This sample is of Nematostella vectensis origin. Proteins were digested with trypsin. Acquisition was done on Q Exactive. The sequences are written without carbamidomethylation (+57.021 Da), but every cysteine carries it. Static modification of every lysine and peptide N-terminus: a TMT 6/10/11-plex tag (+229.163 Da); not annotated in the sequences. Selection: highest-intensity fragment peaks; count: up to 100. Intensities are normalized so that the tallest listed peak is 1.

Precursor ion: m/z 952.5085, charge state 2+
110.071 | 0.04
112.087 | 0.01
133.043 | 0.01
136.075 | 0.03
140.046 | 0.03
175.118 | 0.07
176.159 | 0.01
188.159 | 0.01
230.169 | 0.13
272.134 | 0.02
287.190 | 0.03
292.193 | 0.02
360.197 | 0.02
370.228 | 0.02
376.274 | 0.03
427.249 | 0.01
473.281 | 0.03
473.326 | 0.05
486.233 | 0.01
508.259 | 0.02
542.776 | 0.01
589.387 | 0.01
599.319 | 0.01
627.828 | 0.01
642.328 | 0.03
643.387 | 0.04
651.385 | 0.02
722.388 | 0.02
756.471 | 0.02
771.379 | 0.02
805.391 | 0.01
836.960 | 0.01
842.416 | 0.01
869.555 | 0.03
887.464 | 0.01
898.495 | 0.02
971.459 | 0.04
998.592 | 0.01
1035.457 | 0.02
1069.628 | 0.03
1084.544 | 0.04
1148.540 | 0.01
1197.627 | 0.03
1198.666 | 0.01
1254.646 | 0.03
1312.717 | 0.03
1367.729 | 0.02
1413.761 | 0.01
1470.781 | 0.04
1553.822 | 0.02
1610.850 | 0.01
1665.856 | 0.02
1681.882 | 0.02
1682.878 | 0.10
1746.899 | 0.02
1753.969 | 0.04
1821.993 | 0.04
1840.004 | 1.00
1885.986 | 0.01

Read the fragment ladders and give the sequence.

Since the precursor at m/z 952.5085 has charge 2+, its neutral mass is 1903.002 Da.

For the y series, read from the C-terminus and start from water plus a proton (19.018):
y1 175.118: +156.100 = R
y3 360.197: +185.079 = a gap (could be A + N, or G + Q, in either order)
y4 473.281: +113.084 = L/I
y6 643.387: +170.106 = a gap (could be A + V, or G + L/I, in either order)
y7 756.471: +113.084 = L/I
y8 869.555: +113.084 = L/I
y9 998.592: +129.037 = E
y10 1069.628: +71.036 = A
y11 1198.666: +129.038 = E
y12 1312.717: +114.051 = N
y13 1413.761: +101.044 = T
y14 1470.781: +57.020 = G
From the last y ion to the whole peptide (MH+): 433.23 = a gap (could be G + M(+15.99), after taking off the terminal +229.16, in either order)

b ladder (N-terminus first), start = proton (1.007):
b1 287.190: +286.183 = G with the terminal +229.16
b ion 1035.457: +748.267 = unidentified residues
b ion 1148.540: +113.083 = L/I

Given the precursor mass, the b ion at 287.190 and the y ion at 1470.781 break bonds that are 147.05 apart: M(+15.99)

Result: GM(+15.99)GTNEAELL[170.106]L[185.079]R, incomplete where a mass is shown. L is written for L/I.

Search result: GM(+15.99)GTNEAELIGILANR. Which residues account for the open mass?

GI accounts for the 170.106 gap (calc. 170.106).
AN accounts for the 185.079 gap (calc. 185.080).
Its calculated mass is 1903.004 Da, and the precursor gives 1903.002.

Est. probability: 99%
Peak labels: y1 = 175.118 | y3 = 360.197 | y4 = 473.281 | y6 = 643.387 | y7 = 756.471 | y8 = 869.555 | y9 = 998.592 | y10 = 1069.628 | y11 = 1198.666 | y12 = 1312.717 | y13 = 1413.761 | y14 = 1470.781 | b1 = 287.190 | b8 = 1035.457 | b9 = 1148.540 | y2-NH3 = 272.134 | y15-CH4SO = 1553.822 | b2-CH4SO = 370.228 | b3-CH4SO = 427.249 | b6-CH4SO = 771.379 | b7-CH4SO = 842.416 | b8-CH4SO = 971.459 | b9-CH4SO = 1084.544 | b10-CH4SO = 1197.627 | b11-CH4SO = 1254.646 | b12-CH4SO = 1367.729 | imm. R-NH3 = 112.087 | whole tag = 230.169